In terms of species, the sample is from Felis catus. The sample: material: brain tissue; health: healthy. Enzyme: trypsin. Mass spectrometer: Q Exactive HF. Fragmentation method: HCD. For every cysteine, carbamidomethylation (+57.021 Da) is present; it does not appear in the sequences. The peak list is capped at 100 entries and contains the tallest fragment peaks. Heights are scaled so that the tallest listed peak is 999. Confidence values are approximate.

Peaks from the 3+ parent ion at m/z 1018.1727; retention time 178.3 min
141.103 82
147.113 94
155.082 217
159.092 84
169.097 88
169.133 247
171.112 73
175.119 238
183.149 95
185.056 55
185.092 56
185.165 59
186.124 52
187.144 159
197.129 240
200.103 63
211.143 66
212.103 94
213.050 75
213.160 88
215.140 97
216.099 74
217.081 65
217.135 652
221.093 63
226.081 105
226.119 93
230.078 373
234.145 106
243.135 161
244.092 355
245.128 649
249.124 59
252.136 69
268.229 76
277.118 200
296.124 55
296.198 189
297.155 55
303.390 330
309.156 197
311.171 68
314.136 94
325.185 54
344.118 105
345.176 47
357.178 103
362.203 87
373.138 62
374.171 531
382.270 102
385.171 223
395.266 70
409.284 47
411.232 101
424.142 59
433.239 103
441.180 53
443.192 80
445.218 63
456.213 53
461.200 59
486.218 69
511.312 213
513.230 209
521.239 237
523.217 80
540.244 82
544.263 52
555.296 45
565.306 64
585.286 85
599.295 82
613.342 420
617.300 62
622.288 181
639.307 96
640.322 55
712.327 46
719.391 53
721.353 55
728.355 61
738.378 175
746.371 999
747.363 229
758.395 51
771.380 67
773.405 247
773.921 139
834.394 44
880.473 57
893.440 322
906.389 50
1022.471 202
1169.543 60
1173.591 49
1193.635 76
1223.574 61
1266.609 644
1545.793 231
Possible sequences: {"DNNPVVVLENELMYGVPFEFPSEAQSK": 0.99}
Calculated mass: 3051.4536 Da
Explained intensity: 43%
Protein's organism: Felis catus
Measured neutral mass: 3051.496 Da
Order not fixed by the main ion series: D1-N2, L8-E11, L12-V16, P21-E23
Fragment assignments: 147.113 y1+ | 213.050 b2-NH3+ | 230.078 b2+ | 234.145 y2+ | 296.124 PSE-H2O internal | 296.198 PVV internal | 311.171 NPV internal | 314.136 PSE internal | 344.118 b3+ | 345.176 y3-NH3+ | 357.178 LEN internal | 362.203 y3+ | 373.138 ENE internal | 374.171 PFE internal | 385.171 PSEA internal | 395.266 PVVV internal | 424.142 b4-NH3+ | 433.239 y4+ | 441.180 b4+ | 461.200 EFPS internal | 486.218 LENE internal | 513.230 PSEAQ internal | 521.239 PFEF internal | 523.217 b5-NH3+ | 540.244 b5+ | 544.263 y5-H2O+ | 585.286 y10++ | 622.288 b6-NH3+ | 639.307 b6+ | 721.353 b7-NH3+ | 728.355 y7-H2O+ | 738.378 b7+ | 746.371 y7+ | 893.440 y8+ | 1022.471 y9+ | 1169.543 y10+ | 1223.574 b11+ | 1266.609 y11+